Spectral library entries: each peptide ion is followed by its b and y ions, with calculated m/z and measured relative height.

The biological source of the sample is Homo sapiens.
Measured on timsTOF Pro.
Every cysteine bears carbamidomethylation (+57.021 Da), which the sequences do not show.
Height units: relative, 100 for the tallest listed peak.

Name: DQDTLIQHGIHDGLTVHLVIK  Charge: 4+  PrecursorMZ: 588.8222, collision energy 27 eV
```text
244.093; 100 (b2)
260.197; 74 (y2)
359.120; 90 (b3)
359.265; 70 (y3)
460.167; 69 (b4)
490.319; 76 (y9^2+)
547.832; 62 (y10^2+)
561.283; 72 (b10^2+)
573.251; 44 (b5)
609.408; 75 (y5)
616.362; 88 (y11^2+)
687.326; 54 (b12^2+)
708.477; 37 (y6)
769.944; 65 (y14^2+)
809.524; 81 (y7)
814.394; 51 (b7)
833.973; 70 (y15^2+)
890.515; 56 (y16^2+)
979.630; 22 (y9)
1094.657; 33 (y10)
```

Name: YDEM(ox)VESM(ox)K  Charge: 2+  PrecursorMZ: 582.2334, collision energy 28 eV
```text
279.098; 98 (b2)
294.148; 57 (y2)
381.180; 100 (y3)
408.140; 89 (b3)
510.223; 50 (y4)
555.176; 65 (b4)
609.291; 93 (y5)
654.244; 57 (b5)
756.327; 97 (y6)
783.287; 100 (b6)
870.319; 50 (b7)
885.369; 15 (y7)
1000.396; 37 (y8)
```

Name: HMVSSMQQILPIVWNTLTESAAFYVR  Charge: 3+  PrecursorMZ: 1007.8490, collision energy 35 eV
```text
274.187; 97 (y2)
521.744; 90 (b9^2+)
542.239; 48 (b5)
626.812; 88 (b11^2+)
655.356; 100 (y5)
813.425; 63 (y7)
933.991; 91 (y16^2+)
942.468; 59 (y8)
1042.481; 41 (b9)
1043.516; 35 (y9)
1155.565; 37 (b10)
1240.654; 8 (y21^2+)
1371.690; 42 (y12)
```

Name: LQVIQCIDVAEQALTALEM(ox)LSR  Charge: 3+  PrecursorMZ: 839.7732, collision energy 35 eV
```text
341.218; 54 (b3)
525.287; 17 (y9^2+)
651.313; 88 (y5)
764.397; 81 (y6)
835.434; 100 (y7)
936.482; 46 (y8)
```

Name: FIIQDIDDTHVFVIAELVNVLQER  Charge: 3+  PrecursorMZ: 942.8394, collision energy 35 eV
```text
545.304; 90 (y4)
599.791; 73 (b10^2+)
758.416; 50 (y6)
857.484; 100 (y7)
970.568; 18 (y8)
1283.679; 53 (y22^2+)
```

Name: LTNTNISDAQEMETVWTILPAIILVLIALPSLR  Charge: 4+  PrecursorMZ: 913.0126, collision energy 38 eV
```text
472.288; 75 (y4)
544.273; 44 (b5)
585.372; 99 (y5)
656.409; 39 (y6)
657.357; 60 (b6)
744.997; 100 (y14^2+)
769.493; 51 (y7)
859.416; 91 (b8)
882.577; 78 (y8)
981.646; 81 (y9)
1001.645; 38 (y18^2+)
1187.554; 36 (b11)
```

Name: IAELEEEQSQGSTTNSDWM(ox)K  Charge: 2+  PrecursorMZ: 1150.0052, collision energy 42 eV
```text
314.171; 59 (b3)
556.298; 48 (b5)
595.254; 99 (y4)
814.383; 23 (b7)
897.377; 81 (y7)
942.441; 86 (b8)
1029.474; 60 (b9)
1085.457; 69 (y9)
1142.478; 45 (y10)
1157.532; 100 (b10)
1214.554; 31 (b11)
1270.537; 69 (y11)
1301.586; 50 (b12)
1357.569; 51 (y12)
1485.627; 18 (y13)
```

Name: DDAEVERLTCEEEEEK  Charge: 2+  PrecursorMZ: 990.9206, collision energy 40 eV
```text
530.209; 100 (b5)
534.241; 61 (y4)
663.283; 40 (y5)
792.326; 75 (y6)
1029.485; 65 (b9)
1053.404; 45 (y8)
```

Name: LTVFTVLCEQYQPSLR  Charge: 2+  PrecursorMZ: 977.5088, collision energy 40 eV
```text
472.288; 37 (y4)
562.324; 74 (b5)
600.346; 100 (y5)
661.392; 79 (b6)
763.410; 84 (y6)
774.476; 88 (b7)
1180.542; 33 (y9)
```

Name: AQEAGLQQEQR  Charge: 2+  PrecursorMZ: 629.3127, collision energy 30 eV
```text
329.146; 55 (b3)
400.183; 61 (b4)
560.279; 90 (y4)
688.337; 64 (y5)
801.421; 100 (y6)
858.443; 47 (y7)
955.448; 75 (b9)
```